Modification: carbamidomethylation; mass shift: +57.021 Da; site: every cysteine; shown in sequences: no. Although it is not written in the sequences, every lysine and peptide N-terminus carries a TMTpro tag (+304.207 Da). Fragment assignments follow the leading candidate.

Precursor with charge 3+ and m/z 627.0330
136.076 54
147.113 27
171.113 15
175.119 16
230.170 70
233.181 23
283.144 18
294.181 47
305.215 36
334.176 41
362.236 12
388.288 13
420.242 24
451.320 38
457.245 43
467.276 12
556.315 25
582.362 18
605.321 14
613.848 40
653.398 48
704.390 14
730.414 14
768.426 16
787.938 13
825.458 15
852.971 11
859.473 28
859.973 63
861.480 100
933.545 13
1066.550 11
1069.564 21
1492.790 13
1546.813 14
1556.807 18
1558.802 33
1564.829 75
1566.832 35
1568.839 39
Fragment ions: 451.320 -> y1 +K, 582.362 -> y2 +M, 653.398 -> y3 +A, 768.426 -> y4 +D, 362.236 -> b1 +G, 613.848 -> b6++, 305.215 -> tag ion
Best candidate: GTSKEDAMK
Confidence: highly likely
PTMs: only the fixed ones
Formula: C62[13C]21H142N14[15N]6O25S
Precursor error: +3.7 ppm
Backbone bonds with an ion: 5 of 8
Source protein: Acyl-CoA-binding protein (DBI, P07108)
Protein positions: 64-72
Protein's organism: Homo sapiens
Precursor neutral mass: 1878.077 Da

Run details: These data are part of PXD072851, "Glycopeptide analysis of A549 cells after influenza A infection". Experimental condition: organism: Homo sapiens; influenza A virus; strain: A549; material: cells; fraction: F14. The proteins underwent trypsin digestion. The experiment used HCD for fragmentation.